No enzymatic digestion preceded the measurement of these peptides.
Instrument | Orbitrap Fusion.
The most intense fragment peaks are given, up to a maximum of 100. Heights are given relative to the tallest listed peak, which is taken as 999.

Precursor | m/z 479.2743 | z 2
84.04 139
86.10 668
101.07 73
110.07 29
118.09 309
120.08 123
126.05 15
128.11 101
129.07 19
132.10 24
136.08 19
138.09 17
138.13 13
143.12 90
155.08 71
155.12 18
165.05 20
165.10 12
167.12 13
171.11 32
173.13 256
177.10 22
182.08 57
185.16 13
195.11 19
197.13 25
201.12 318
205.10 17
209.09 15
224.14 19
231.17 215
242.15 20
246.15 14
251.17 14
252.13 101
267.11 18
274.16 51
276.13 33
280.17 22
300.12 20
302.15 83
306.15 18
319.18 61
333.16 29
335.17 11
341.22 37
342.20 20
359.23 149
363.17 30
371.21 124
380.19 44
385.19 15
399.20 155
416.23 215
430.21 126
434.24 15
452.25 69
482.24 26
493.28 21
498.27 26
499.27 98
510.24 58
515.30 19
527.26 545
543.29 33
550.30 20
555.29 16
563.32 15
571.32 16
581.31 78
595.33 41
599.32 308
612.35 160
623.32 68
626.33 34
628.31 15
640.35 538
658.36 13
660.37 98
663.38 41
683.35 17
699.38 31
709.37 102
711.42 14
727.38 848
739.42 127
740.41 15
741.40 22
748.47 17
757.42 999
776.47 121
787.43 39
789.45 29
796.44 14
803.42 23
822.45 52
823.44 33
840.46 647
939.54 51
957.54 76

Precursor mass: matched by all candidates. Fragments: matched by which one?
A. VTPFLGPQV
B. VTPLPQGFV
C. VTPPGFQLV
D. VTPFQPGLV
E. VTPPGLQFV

Select C (VTPPGFQLV).

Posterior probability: 0.99
Fragment annotation: y1 118.09, y2 231.17, y3 359.23, y5 563.32, y6 660.37, y7 757.42, b2 201.12, b5 452.25, b6 599.32, b7 727.38, b8 840.46, y3-H2O 341.22, y3-NH3 342.20, b3-H2O 280.17, b5-H2O 434.24, b6-H2O 581.31, b7-H2O 709.37, b8-H2O 822.45, b8-NH3 823.44, a2 173.13, a6 571.32, a7 699.38, precursor 957.54, internal PG 155.08, internal PP-CO 167.12, internal GF-CO 177.10, internal PP 195.11, internal GF 205.10, internal QL 242.15, internal PPG 252.13, internal FQ 276.13, internal PGF 302.15, internal GFQ 333.16, internal PPGF 399.20, internal PGFQ 430.21, internal PPGFQ 527.26, internal PGFQL 543.29, internal PPGFQL 640.35, imm Q-NH3 84.04, imm L/I 86.10, imm Q 101.07, imm F 120.08